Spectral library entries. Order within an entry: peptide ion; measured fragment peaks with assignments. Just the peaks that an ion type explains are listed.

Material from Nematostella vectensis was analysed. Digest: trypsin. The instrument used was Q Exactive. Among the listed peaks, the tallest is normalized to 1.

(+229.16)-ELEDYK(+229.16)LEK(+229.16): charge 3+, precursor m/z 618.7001
230.169		1.00 tag ion
1138.718		0.84 y5
716.363		0.48 b4
376.274		0.41 y1
359.211		0.29 b1
748.439		0.21 y8(2+)
505.316		0.14 y2
1253.744		0.12 y6
331.217		0.12 a1
472.295		0.11 b2
601.336		0.11 b3
1478.808		0.11 b8
1382.786		0.09 y7
136.075		0.09 Imm-Y
975.656		0.08 y4
Estimated confidence: very strong, 99%

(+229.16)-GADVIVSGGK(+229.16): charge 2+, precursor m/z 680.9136
473.254		1.00 b3
230.169		0.55 tag ion
577.348		0.46 y4
685.405		0.42 b5
572.322		0.41 b4
676.417		0.39 y5
888.568		0.33 y7
784.473		0.27 b6
789.499		0.23 y6
490.317		0.20 y3
376.274		0.12 y1
358.227		0.11 b2
287.190		0.10 b1
1003.593		0.09 y8
671.907		0.09 precursor-18(2+)
871.505		0.09 b7
433.296		0.08 y2
330.232		0.07 a2
928.528		0.04 b8
985.546		0.04 b9
1074.632		0.04 y9
756.477		0.04 a6
544.327		0.03 a4
259.196		0.03 a1
853.496		0.02 b7-18
Estimated confidence: very strong, 99%

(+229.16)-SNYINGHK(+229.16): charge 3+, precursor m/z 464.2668
594.306		1.00 b3
431.244		0.93 b2
376.274		0.91 y1
136.075		0.79 Imm-Y
110.071		0.64 Imm-H
513.333		0.61 y2
230.169		0.59 tag ion
566.311		0.57 a3
570.354		0.38 y3
684.396		0.32 y4
667.370		0.18 y4-17
707.389		0.18 b4
878.454		0.11 b6
821.432		0.11 b5
317.201		0.09 b1
679.395		0.08 a4
195.087		0.08 internal GH
167.092		0.08 internal GH-28
413.232		0.04 b2-18
495.323		0.04 y2-18
780.454		0.04 y5-17
Estimated confidence: very strong, 99%

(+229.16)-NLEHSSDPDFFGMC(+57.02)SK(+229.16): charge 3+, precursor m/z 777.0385
1012.486		1.00 b7
1224.565		0.55 b9
811.396		0.53 y5
586.338		0.51 b3
623.336		0.46 y3
723.396		0.45 b4
110.071		0.41 Imm-H
463.306		0.31 y2
213.086		0.29 internal DP
230.169		0.27 tag ion
994.476		0.26 b7-18
810.429		0.23 b5
120.081		0.20 Imm-F
958.465		0.20 y6
376.274		0.20 y1
754.376		0.15 y4
879.449		0.13 b6-18
1343.638		0.11 a10
457.296		0.11 b2
360.154		0.11 internal PDF
344.212		0.10 b1
1206.554		0.09 b9-18
792.418		0.09 b5-18
1371.633		0.09 b10
695.401		0.09 a4
782.433		0.08 a5
1105.533		0.08 y7
897.460		0.07 b6
1317.612		0.07 y9
104.053		0.06 Imm-M
328.113		0.06 internal DPD
558.343		0.05 a3
427.156		0.05 internal HSSD
185.091		0.05 internal DP-28
133.043		0.05 Imm-C(cam)
429.301		0.05 a2
Estimated confidence: very strong, 99%

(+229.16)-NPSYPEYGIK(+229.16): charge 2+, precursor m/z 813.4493
230.169		1.00 tag ion
344.212		0.77 b1
376.274		0.44 y1
935.536		0.40 y6
316.217		0.25 a1
528.296		0.23 b3
691.358		0.20 b4
546.379		0.19 y3
663.364		0.18 a4
709.442		0.15 y4
1120.516		0.11 b8-17
136.075		0.10 Imm-Y
1282.687		0.09 y9
489.358		0.07 y2
500.301		0.07 a3
185.091		0.06 internal PS
227.102		0.05 internal PE
673.347		0.05 b4-18
510.286		0.05 b3-18
Estimated confidence: very strong, 99%